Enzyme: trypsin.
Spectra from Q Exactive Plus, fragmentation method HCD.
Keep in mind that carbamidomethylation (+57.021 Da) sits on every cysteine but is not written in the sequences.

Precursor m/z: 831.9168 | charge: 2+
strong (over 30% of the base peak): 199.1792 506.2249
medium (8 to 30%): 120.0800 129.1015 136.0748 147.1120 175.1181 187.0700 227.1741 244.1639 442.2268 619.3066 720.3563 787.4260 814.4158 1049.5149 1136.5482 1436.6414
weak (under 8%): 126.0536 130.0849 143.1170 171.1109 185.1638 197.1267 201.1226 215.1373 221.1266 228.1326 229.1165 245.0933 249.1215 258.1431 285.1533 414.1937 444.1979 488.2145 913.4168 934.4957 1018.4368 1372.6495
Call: LIGGGESDTITIPM(+15.99)DK
Estimated confidence: almost certain
Competing matches: nothing close
Modified residues: oxidation on M14 | Monoisotopic mass: 1661.8182 Da | Observed mass: 1661.819 Da
Assigned peaks: 129.1015 y1-H2O | 130.0849 y1-NH3 | 143.1170 internal IG-CO | 147.1120 y1 | 171.1109 internal IG | 187.0700 internal GE | 197.1267 internal TI-H2O | 199.1792 a2 | 215.1373 internal TI | 227.1741 b2 | 228.1326 internal IGG | 245.0933 internal PM(+15.99) | 285.1533 internal IGGG | 442.2268 y4-CH4SO | 488.2145 y4-H2O | 506.2249 y4 | 619.3066 y5 | 720.3563 y6 | 934.4957 y8 | 1049.5149 y9 | 1136.5482 y10 | 1372.6495 y14-CH4SO | 1436.6414 y14